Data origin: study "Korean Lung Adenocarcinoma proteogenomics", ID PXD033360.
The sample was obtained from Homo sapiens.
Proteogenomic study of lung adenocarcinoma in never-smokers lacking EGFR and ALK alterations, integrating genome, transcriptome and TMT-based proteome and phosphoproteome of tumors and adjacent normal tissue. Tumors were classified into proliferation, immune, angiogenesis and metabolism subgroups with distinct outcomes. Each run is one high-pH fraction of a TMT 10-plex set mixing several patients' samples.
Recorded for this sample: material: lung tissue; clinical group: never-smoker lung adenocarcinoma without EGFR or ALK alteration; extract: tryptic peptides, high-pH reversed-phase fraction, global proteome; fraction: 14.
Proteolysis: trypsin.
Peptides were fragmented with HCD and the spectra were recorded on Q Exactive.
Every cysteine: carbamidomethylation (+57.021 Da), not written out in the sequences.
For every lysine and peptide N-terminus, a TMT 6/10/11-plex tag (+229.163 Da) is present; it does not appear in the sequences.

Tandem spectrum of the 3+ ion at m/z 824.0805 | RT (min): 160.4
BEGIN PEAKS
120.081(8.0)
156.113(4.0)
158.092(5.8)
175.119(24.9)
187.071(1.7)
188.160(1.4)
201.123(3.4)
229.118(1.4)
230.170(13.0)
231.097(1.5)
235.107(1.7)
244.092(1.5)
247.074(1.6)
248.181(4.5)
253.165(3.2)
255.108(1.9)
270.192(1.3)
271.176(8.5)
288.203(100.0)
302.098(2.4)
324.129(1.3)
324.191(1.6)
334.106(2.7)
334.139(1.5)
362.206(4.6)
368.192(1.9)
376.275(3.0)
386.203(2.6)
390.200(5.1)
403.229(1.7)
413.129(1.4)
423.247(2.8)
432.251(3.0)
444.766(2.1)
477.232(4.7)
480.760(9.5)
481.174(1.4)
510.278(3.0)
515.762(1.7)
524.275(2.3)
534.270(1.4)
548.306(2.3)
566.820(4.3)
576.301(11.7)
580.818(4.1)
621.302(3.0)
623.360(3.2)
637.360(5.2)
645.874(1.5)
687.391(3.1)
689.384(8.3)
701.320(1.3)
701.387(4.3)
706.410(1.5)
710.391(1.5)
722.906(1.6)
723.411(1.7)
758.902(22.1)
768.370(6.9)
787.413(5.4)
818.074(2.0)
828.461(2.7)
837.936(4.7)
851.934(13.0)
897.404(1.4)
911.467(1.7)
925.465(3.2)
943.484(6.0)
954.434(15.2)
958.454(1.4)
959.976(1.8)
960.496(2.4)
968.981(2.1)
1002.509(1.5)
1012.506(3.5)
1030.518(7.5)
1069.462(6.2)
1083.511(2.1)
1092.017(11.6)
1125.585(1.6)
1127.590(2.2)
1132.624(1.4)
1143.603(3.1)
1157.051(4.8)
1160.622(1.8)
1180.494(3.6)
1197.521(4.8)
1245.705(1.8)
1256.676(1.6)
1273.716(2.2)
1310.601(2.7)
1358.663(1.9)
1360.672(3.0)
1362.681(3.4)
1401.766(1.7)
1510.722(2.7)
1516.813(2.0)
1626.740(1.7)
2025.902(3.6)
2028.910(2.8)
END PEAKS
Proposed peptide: CSVIRDSLLQDGEFSMDLR, confident, 99%
Mods: only the fixed ones | Intensity explained: 80% | Backbone bonds with an ion: 18 of 18 | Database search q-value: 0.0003 | Organism: Homo sapiens | Order not shown by the fragments: none
Peak annotations: y2+ (288.203), y1+ (175.119), b11++ (758.902), y8+ (954.434), tag ion (230.170), b13++ (851.934), b3+ (576.301), b17++ (1092.017), b6++ (480.760), y2-NH3+ (271.176), b4+ (689.384), Imm-F (120.081), b7-NH3+ (1030.518), y6+ (768.370), y9+ (1069.462), b6-NH3+ (943.484), y1-NH3+ (158.092), b12++ (787.413), b9++ (637.360), b1+ (390.200), y10+ (1197.521), b2+ (477.232), a1+ (362.206), b10++ (701.387), b8++ (580.818), y10-NH3+ (1180.494), int SL (201.123), b14++ (925.465), b8-NH3+ (1143.603), y5+ (621.302), b5++ (423.247), int SMD (334.106), y13+ (1510.722), y11+ (1310.601), b5-NH3+ (828.461), y3-NH3+ (386.203), int DGE (302.098), a3+ (548.306), b7++ (524.275), b9+ (1273.716), b17-NH3++ (1083.511), b15++ (968.981), prec-H2O+++ (818.074), b15-H2O++ (959.976), b8+ (1160.622), int FS (235.107), b10+ (1401.766), y3+ (403.229), int GE (187.071), b7-NH3++ (515.762), int MD (247.074), b9-NH3+ (1256.676), int QD (244.092), int GEF (334.139), y7+ (897.404), int DL (229.118), int FSMD (481.174), y4+ (534.270), y2-H2O+ (270.192)